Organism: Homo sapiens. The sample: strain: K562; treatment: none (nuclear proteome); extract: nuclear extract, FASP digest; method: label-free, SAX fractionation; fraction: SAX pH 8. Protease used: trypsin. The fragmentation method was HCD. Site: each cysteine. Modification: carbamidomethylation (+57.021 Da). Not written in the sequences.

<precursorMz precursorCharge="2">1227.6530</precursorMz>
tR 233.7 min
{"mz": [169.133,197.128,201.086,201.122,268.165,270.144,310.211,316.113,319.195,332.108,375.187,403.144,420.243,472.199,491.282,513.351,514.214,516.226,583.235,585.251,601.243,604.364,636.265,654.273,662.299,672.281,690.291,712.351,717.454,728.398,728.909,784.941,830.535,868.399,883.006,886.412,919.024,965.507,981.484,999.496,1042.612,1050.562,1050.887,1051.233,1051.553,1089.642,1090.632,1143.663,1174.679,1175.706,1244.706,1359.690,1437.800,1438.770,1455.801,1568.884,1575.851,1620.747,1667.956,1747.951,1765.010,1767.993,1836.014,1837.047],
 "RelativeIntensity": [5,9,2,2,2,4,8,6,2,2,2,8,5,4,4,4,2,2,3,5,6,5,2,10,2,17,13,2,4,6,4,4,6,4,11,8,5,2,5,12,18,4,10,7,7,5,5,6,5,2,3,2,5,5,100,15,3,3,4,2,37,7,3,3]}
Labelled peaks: 169.13 is int. PV-CO, 197.13 is int. PV, 201.09 is int. EA, 201.12 is y2-NH3, 268.17 is int. APV, 270.14 is b3-H2O, 310.21 is int. PVL, 316.11 is int. DEA, 319.20 is y3, 332.11 is int. SDE, 375.19 is b4, 403.14 is int. SDEA, 420.24 is y4, 472.20 is b5-H2O, 491.28 is y5, 601.24 is b6-H2O, 604.36 is y6, 662.30 is a7, 672.28 is b7-H2O, 690.29 is b7, 717.45 is y7, 728.40 is y14++, 784.94 is y15++, 830.54 is y8, 868.40 is b9-H2O, 883.01 is y17++, 886.41 is b9, 981.48 is b10-H2O, 999.50 is b10, 1042.61 is y10, 1143.66 is y11, 1244.71 is y12, 1437.80 is y14-H2O, 1438.77 is y14-NH3, 1455.80 is y14, 1568.88 is y15, 1667.96 is y16, 1765.01 is y17
Top hit: SSLSDEAPVLPNTTPDLLLATTAK [99%]
Mods: none
Chemical formula: C107H180N26O39
Theoretical neutral mass: 2453.2901 Da
Precursor mass error: +0.5 ppm
Share of listed intensity explained: 77%
Organism: Homo sapiens
Observed mass: 2453.291 Da
Order not shown by the fragments: S1-S4, D5-A7, P11-N12, P15-D16, T22-K24